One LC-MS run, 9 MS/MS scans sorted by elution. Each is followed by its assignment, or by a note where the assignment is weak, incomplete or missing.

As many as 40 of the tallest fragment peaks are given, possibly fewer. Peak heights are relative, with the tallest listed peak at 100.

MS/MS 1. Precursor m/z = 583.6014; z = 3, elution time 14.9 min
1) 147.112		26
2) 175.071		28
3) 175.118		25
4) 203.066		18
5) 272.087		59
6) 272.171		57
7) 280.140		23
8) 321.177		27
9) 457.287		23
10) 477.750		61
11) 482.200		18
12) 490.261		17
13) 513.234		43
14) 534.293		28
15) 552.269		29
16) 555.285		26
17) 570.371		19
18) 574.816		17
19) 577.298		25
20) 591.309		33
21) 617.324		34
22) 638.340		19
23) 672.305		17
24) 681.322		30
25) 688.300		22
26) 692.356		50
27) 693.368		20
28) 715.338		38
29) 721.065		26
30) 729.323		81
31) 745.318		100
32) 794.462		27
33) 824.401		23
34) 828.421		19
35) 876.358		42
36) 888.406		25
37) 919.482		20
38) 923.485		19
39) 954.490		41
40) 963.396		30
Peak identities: 175.118 is y1, 490.261 is y4, 591.309 is y5, 692.356 is y6
Proposed sequence: NNGKPC[Carbamidomethyl]DGDVTTDVTR
Posterior probability: 0.90
Competing matches: none found
Another precursor seems to contribute: DSSMGGYM[Oxidation]SSK, 2+, precursor 583.23. Ions: 147.112 is y1, 203.066 is b2, 321.177 is y3, 688.300 is y6, 745.318 is y7, 876.358 is y8, 963.396 is y9

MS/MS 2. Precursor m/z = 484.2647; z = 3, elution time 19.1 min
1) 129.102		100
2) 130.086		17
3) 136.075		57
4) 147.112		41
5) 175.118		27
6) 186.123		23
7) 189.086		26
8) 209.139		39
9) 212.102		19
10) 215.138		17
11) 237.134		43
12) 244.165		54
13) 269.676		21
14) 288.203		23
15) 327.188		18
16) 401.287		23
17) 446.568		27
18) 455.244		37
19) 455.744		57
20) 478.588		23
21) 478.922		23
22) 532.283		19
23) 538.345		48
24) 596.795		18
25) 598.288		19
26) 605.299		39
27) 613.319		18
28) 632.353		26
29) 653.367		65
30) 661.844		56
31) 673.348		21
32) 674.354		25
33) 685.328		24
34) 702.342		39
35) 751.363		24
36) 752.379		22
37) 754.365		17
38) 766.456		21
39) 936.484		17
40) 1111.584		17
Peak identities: 269.676 is y4^2, 288.203 is y2, 327.188 is y5^2, 401.287 is y3, 478.588 is parent-17^3, 478.922 is parent-17^3 13C, 538.345 is y4, 598.288 is b6, 613.319 is y11^2, 653.367 is y5, 661.844 is y12^2, 685.328 is b7, 766.456 is y6, 1111.584 is y10
Proposed sequence: KPNGNSSLDHLRI
Posterior probability: 0.99
Competing matches: none found

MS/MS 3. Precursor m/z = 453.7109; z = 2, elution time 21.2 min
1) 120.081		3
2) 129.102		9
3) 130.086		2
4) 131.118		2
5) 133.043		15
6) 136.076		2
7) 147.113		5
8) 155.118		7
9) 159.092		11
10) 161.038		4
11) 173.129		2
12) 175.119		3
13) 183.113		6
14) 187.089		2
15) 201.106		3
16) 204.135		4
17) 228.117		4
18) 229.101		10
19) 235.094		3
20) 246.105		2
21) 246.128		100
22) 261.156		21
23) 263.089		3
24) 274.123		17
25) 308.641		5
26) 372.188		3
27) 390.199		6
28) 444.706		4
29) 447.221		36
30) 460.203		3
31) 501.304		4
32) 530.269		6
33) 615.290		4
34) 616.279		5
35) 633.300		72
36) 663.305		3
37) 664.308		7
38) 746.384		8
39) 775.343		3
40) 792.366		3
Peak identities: 129.102 is y1-18, 130.086 is y1-17, 133.043 is a1, 147.113 is y1, 159.092 is immonium W, 187.089 is y4-17^2, 204.135 is y2, 246.128 is a2, 261.156 is y3, 274.123 is b2, 308.641 is y6-17^2, 372.188 is y4-18, 390.199 is y4, 444.706 is parent-18^2, 447.221 is y5, 460.203 is b3, 615.290 is y6-18, 616.279 is y6-17, 633.300 is y6, 746.384 is y7
Proposed sequence: C[Carbamidomethyl]LWGEGGK
Posterior probability: 0.99
Competing matches: none found

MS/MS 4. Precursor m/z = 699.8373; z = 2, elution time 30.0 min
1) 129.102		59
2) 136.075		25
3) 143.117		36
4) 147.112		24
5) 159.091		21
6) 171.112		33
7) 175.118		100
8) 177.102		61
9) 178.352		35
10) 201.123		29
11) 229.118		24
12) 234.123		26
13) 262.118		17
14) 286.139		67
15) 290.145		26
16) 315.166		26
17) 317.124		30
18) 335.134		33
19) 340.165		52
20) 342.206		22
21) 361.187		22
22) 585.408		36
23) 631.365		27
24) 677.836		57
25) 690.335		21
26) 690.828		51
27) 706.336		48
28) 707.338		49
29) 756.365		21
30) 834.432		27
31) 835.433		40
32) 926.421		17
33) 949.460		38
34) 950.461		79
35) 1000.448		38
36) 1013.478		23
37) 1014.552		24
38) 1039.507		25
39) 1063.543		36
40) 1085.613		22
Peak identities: 136.075 is immonium Y, 143.117 is a2, 171.112 is b2, 201.123 is y2-18, 286.139 is b3, 690.828 is parent-18^2, 1000.448 is y9
Proposed sequence: GLDIDTAGHHYTV
Posterior probability: 0.90
Competing matches: none found

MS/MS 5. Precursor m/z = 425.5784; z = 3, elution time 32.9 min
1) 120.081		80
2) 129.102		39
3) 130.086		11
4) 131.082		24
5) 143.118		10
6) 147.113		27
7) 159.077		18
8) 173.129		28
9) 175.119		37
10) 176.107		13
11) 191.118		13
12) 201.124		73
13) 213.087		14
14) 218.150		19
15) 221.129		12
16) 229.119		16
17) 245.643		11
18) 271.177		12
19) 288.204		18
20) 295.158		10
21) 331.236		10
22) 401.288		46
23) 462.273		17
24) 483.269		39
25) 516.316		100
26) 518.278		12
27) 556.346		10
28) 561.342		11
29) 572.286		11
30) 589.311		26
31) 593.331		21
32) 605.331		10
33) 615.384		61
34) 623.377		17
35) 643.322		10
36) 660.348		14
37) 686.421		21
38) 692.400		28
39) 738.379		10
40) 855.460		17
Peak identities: 120.081 is immonium F, 175.119 is y1, 201.124 is int DI-28, 229.119 is int DI, 271.177 is y2-17, 288.204 is y2, 295.158 is b5^2, 401.288 is y3, 516.316 is y4, 518.278 is b4, 572.286 is b5-17, 589.311 is b5, 615.384 is y5, 643.322 is b6-17, 660.348 is b6, 686.421 is y6
Proposed sequence: NKFQAAVDILR
Posterior probability: 0.99
Competing matches: none found

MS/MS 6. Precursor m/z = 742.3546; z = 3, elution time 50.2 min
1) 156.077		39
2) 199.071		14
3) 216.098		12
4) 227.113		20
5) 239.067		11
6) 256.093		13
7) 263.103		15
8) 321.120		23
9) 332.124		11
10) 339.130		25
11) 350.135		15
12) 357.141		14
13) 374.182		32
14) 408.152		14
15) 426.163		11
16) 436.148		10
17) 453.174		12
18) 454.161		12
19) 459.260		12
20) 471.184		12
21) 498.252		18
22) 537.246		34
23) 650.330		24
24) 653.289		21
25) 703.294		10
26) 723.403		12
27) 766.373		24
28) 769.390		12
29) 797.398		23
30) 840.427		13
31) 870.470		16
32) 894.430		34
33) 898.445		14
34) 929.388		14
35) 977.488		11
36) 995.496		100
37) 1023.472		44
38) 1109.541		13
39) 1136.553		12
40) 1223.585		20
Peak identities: 703.294 is b6, 723.403 is y6, 870.470 is y7, 929.388 is b8
Proposed sequence: AKDC[Carbamidomethyl]PMPEPSELFTNVYVK
Posterior probability: 0.60
Competing matches: none found
Another precursor seems to contribute: FDSLEQLDEFSR, 2+, precursor 743.35. Ions: 263.103 is b2, 350.135 is b3, 653.289 is y5, 766.373 is y6, 894.430 is y7, 1023.472 is y8, 1136.553 is y9, 1223.585 is y10

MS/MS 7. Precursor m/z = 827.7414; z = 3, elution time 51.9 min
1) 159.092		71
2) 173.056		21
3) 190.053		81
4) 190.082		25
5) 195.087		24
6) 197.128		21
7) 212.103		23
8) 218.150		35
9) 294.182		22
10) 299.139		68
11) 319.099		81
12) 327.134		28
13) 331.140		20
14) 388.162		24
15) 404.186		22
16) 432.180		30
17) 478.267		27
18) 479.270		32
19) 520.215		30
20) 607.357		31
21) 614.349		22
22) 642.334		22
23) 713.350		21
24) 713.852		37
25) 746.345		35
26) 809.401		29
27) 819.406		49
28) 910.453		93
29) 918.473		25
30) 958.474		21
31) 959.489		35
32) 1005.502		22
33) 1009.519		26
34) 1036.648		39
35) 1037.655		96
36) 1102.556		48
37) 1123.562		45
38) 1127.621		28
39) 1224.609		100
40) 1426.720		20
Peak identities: 195.087 is b2, 294.182 is y2, 607.357 is b6, 819.406 is y6, 918.473 is y7, 1005.502 is y8, 1102.556 is y9
Proposed sequence: GHLSLVNTNVDDNPSVTFNYFK
Posterior probability: 0.90
Competing matches: none found

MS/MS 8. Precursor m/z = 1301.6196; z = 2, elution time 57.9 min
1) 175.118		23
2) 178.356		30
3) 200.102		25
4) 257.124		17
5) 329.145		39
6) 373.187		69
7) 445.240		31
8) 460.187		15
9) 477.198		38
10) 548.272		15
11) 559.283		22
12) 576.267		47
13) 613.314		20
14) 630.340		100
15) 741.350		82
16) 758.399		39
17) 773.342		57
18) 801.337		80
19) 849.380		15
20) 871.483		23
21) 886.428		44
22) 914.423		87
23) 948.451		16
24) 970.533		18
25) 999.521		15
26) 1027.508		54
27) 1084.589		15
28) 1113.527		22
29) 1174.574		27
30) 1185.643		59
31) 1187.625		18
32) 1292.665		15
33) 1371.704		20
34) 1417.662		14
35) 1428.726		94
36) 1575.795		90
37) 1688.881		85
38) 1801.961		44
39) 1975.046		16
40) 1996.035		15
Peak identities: 445.240 is y4, 559.283 is y5, 1187.625 is y10
Proposed sequence: LFNSENPAELNDAWLTDINPNSK
Posterior probability: 0.60
Competing matches: SPYEWVEKTNPEWEFKTTSSR selected as M+1 (0.10)
Another sequence also explains some of the peaks.

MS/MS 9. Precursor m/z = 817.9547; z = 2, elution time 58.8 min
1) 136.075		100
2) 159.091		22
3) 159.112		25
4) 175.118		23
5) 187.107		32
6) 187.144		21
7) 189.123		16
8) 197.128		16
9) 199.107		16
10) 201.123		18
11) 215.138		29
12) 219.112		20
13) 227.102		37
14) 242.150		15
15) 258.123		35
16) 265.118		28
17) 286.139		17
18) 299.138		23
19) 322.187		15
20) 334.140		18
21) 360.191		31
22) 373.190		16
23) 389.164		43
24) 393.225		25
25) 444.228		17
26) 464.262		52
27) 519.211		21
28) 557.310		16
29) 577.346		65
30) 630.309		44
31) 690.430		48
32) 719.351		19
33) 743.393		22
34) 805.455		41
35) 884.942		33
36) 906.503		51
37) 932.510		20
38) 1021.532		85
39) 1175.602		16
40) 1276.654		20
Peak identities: 136.075 is immonium Y, 189.123 is y2, 932.510 is b8
Proposed sequence: LKEYIDGLLNSISVA
Posterior probability: 0.60
Competing matches: none found

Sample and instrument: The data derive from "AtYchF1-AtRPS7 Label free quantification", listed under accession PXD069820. Source species: Arabidopsis thaliana. Label-free proteomics of Arabidopsis seedlings overexpressing AtYchF1 or AtRPS7 in their respective knockdown mutant backgrounds. Lines expressing interaction-deficient mutant forms are included to assess the functional significance of the YchF1–RPS7 interaction, with Columbia wild type as a control. Recorded for this sample: material: whole seedlings; time: 11 days old. Peptides were produced with trypsin as the protease. Setup: Orbitrap Fusion Lumos, HCD.